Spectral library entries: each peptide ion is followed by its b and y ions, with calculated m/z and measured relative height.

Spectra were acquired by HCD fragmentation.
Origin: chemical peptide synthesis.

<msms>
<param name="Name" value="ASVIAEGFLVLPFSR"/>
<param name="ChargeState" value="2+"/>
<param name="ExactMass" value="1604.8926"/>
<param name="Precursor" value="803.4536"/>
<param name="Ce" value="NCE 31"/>
<msms>
<peak x="159.076" abundance="0.040" label="b2"/>
<peak x="175.119" abundance="0.060" label="y1"/>
<peak x="258.145" abundance="0.280" label="b3"/>
<peak x="262.151" abundance="0.040" label="y2"/>
<peak x="371.229" abundance="0.210" label="b4"/>
<peak x="409.219" abundance="0.020" label="y3"/>
<peak x="442.266" abundance="0.080" label="b5"/>
<peak x="506.272" abundance="1.000" label="y4"/>
<peak x="571.309" abundance="0.030" label="b6"/>
<peak x="619.356" abundance="0.640" label="y5"/>
<peak x="628.330" abundance="0.040" label="b7"/>
<peak x="718.425" abundance="0.460" label="y6"/>
<peak x="775.398" abundance="0.070" label="b8"/>
<peak x="831.509" abundance="0.410" label="y7"/>
<peak x="888.483" abundance="0.050" label="b9"/>
<peak x="978.577" abundance="0.220" label="y8"/>
<peak x="987.551" abundance="0.030" label="b10"/>
<peak x="1035.599" abundance="0.680" label="y9"/>
<peak x="1164.641" abundance="0.460" label="y10"/>
<peak x="1235.678" abundance="0.580" label="y11"/>
<peak x="1348.762" abundance="0.110" label="y12"/>
</msms>
</msms>

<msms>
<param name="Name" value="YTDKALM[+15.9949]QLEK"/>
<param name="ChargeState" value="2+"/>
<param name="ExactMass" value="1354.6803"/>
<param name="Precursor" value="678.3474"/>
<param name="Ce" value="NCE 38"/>
<msms>
<peak x="147.113" abundance="1.000" label="y1"/>
<peak x="265.118" abundance="0.456" label="b2"/>
<peak x="276.155" abundance="0.633" label="y2"/>
<peak x="380.145" abundance="0.139" label="b3"/>
<peak x="389.239" abundance="0.443" label="y3"/>
<peak x="420.202" abundance="0.076" label="b7^2"/>
<peak x="484.231" abundance="0.025" label="b8^2"/>
<peak x="488.778" abundance="0.190" label="y8^2"/>
<peak x="508.240" abundance="0.215" label="b4"/>
<peak x="517.298" abundance="0.304" label="y4"/>
<peak x="546.292" abundance="0.165" label="y9^2"/>
<peak x="579.277" abundance="0.506" label="b5"/>
<peak x="596.816" abundance="0.139" label="y10^2"/>
<peak x="664.333" abundance="0.291" label="y5"/>
<peak x="692.361" abundance="0.266" label="b6"/>
<peak x="777.417" abundance="0.418" label="y6"/>
<peak x="839.397" abundance="0.177" label="b7"/>
<peak x="848.455" abundance="0.607" label="y7"/>
<peak x="967.455" abundance="0.139" label="b8"/>
<peak x="976.550" abundance="0.165" label="y8"/>
<peak x="1080.539" abundance="0.025" label="b9"/>
<peak x="1091.577" abundance="0.152" label="y9"/>
</msms>
</msms>

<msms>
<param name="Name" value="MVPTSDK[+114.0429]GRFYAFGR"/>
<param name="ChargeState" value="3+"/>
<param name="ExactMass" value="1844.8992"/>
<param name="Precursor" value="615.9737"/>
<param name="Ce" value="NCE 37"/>
<msms>
<peak x="175.119" abundance="0.140" label="y1"/>
<peak x="231.116" abundance="0.090" label="b2"/>
<peak x="232.140" abundance="0.050" label="y2"/>
<peak x="379.209" abundance="0.050" label="y3"/>
<peak x="450.246" abundance="0.070" label="y4"/>
<peak x="487.254" abundance="0.060" label="y8^2"/>
<peak x="608.323" abundance="0.630" label="y9^2"/>
<peak x="613.309" abundance="0.060" label="y5"/>
<peak x="665.836" abundance="0.110" label="y10^2"/>
<peak x="709.352" abundance="0.640" label="y11^2"/>
<peak x="759.876" abundance="0.900" label="y12^2"/>
<peak x="760.378" abundance="0.850" label="y6"/>
<peak x="808.402" abundance="1.000" label="y13^2"/>
<peak x="857.937" abundance="0.030" label="y14^2"/>
</msms>
</msms>

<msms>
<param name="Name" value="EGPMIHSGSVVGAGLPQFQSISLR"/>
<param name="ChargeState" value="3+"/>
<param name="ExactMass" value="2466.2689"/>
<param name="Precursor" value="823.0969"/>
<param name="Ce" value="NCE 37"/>
<msms>
<peak x="175.119" abundance="0.100" label="y1"/>
<peak x="284.124" abundance="0.030" label="b3"/>
<peak x="288.203" abundance="0.030" label="y2"/>
<peak x="375.235" abundance="0.090" label="y3"/>
<peak x="415.165" abundance="0.020" label="b4"/>
<peak x="448.700" abundance="0.010" label="b9^2"/>
<peak x="488.319" abundance="0.040" label="y4"/>
<peak x="538.298" abundance="0.100" label="y9^2"/>
<peak x="547.769" abundance="0.010" label="b11^2"/>
<peak x="575.351" abundance="0.110" label="y5"/>
<peak x="576.279" abundance="0.020" label="b12^2"/>
<peak x="665.308" abundance="0.060" label="b6"/>
<peak x="703.410" abundance="0.140" label="y6"/>
<peak x="745.377" abundance="0.010" label="b16^2"/>
<peak x="850.478" abundance="0.300" label="y7"/>
<peak x="896.393" abundance="0.100" label="b9"/>
<peak x="978.537" abundance="0.110" label="y8"/>
<peak x="995.461" abundance="0.100" label="b10"/>
<peak x="1075.589" abundance="1.000" label="y9"/>
<peak x="1094.530" abundance="0.040" label="b11"/>
<peak x="1151.551" abundance="0.040" label="b12"/>
<peak x="1188.674" abundance="0.020" label="y10"/>
<peak x="1222.589" abundance="0.030" label="b13"/>
<peak x="1245.695" abundance="0.050" label="y11"/>
<peak x="1279.610" abundance="0.110" label="b14"/>
<peak x="1373.754" abundance="0.040" label="y13"/>
<peak x="1392.694" abundance="0.030" label="b15"/>
</msms>
</msms>

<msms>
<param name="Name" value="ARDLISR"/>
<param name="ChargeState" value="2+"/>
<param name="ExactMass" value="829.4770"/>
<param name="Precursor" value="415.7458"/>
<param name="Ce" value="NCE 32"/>
<msms>
<peak x="175.119" abundance="0.580" label="y1"/>
<peak x="228.146" abundance="0.130" label="b2"/>
<peak x="262.151" abundance="0.250" label="y2"/>
<peak x="328.690" abundance="0.020" label="b6^2"/>
<peak x="343.172" abundance="0.360" label="b3"/>
<peak x="375.235" abundance="0.260" label="y3"/>
<peak x="380.227" abundance="0.100" label="y6^2"/>
<peak x="456.257" abundance="0.410" label="b4"/>
<peak x="488.319" abundance="0.520" label="y4"/>
<peak x="569.341" abundance="0.480" label="b5"/>
<peak x="603.346" abundance="1.000" label="y5"/>
<peak x="656.373" abundance="0.210" label="b6"/>
</msms>
</msms>

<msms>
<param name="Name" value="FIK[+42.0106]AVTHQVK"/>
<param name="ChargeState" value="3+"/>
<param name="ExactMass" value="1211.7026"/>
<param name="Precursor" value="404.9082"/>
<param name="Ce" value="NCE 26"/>
<msms>
<peak x="147.113" abundance="0.140" label="y1"/>
<peak x="246.181" abundance="0.050" label="y2"/>
<peak x="256.153" abundance="0.040" label="y4^2"/>
<peak x="261.160" abundance="0.080" label="b2"/>
<peak x="306.677" abundance="0.060" label="y5^2"/>
<peak x="374.240" abundance="0.070" label="y3"/>
<peak x="391.730" abundance="0.120" label="y7^2"/>
<peak x="431.265" abundance="0.080" label="b3"/>
<peak x="476.782" abundance="1.000" label="y8^2"/>
<peak x="484.272" abundance="0.030" label="b8^2"/>
<peak x="502.302" abundance="0.050" label="b4"/>
<peak x="511.299" abundance="0.160" label="y4"/>
<peak x="533.324" abundance="0.250" label="y9^2"/>
<peak x="601.371" abundance="0.010" label="b5"/>
<peak x="612.346" abundance="0.260" label="y5"/>
<peak x="711.415" abundance="0.250" label="y6"/>
<peak x="782.452" abundance="0.270" label="y7"/>
<peak x="952.557" abundance="0.010" label="y8"/>
</msms>
</msms>

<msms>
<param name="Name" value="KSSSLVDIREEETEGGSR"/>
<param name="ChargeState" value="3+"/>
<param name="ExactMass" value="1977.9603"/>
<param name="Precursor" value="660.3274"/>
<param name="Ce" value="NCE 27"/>
<msms>
<peak x="216.134" abundance="0.030" label="b2"/>
<peak x="376.194" abundance="0.030" label="y4"/>
<peak x="493.785" abundance="0.010" label="b9^2"/>
<peak x="503.282" abundance="0.020" label="b5"/>
<peak x="606.284" abundance="0.020" label="y6"/>
<peak x="631.802" abundance="1.000" label="y11^2"/>
<peak x="689.316" abundance="0.050" label="y12^2"/>
<peak x="717.378" abundance="0.300" label="b7"/>
<peak x="735.327" abundance="0.020" label="y7"/>
<peak x="738.850" abundance="0.070" label="y13^2"/>
<peak x="795.392" abundance="0.030" label="y14^2"/>
<peak x="802.394" abundance="0.020" label="b14^2"/>
<peak x="838.908" abundance="0.060" label="y15^2"/>
<peak x="882.424" abundance="0.230" label="y16^2"/>
<peak x="925.940" abundance="0.500" label="y17^2"/>
</msms>
</msms>

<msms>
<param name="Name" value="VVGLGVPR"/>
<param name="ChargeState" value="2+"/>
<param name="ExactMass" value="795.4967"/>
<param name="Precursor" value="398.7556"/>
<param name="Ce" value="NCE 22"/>
<msms>
<peak x="199.144" abundance="0.300" label="b2"/>
<peak x="256.166" abundance="0.100" label="b3"/>
<peak x="272.172" abundance="0.030" label="y2"/>
<peak x="349.221" abundance="0.040" label="y7^2"/>
<peak x="369.250" abundance="0.020" label="b4"/>
<peak x="371.240" abundance="0.020" label="y3"/>
<peak x="428.262" abundance="0.220" label="y4"/>
<peak x="541.346" abundance="0.040" label="y5"/>
<peak x="598.367" abundance="1.000" label="y6"/>
<peak x="697.436" abundance="0.070" label="y7"/>
</msms>
</msms>

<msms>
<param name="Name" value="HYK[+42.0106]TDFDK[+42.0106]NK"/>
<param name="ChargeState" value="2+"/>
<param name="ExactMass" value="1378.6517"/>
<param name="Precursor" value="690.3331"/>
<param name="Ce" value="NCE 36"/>
<msms>
<peak x="147.113" abundance="0.180" label="y1"/>
<peak x="261.156" abundance="0.410" label="y2"/>
<peak x="301.130" abundance="1.000" label="b2"/>
<peak x="347.182" abundance="0.010" label="y5^2"/>
<peak x="431.261" abundance="0.390" label="y3"/>
<peak x="471.235" abundance="0.240" label="b3"/>
<peak x="546.288" abundance="0.190" label="y4"/>
<peak x="572.283" abundance="0.070" label="b4"/>
<peak x="687.310" abundance="0.260" label="b5"/>
<peak x="693.357" abundance="0.230" label="y5"/>
<peak x="808.384" abundance="0.140" label="y6"/>
<peak x="834.378" abundance="0.080" label="b6"/>
<peak x="909.431" abundance="0.230" label="y7"/>
<peak x="949.405" abundance="0.280" label="b7"/>
<peak x="1079.537" abundance="0.220" label="y8"/>
<peak x="1119.510" abundance="0.060" label="b8"/>
<peak x="1233.553" abundance="0.030" label="b9"/>
<peak x="1242.600" abundance="0.140" label="y9"/>
</msms>
</msms>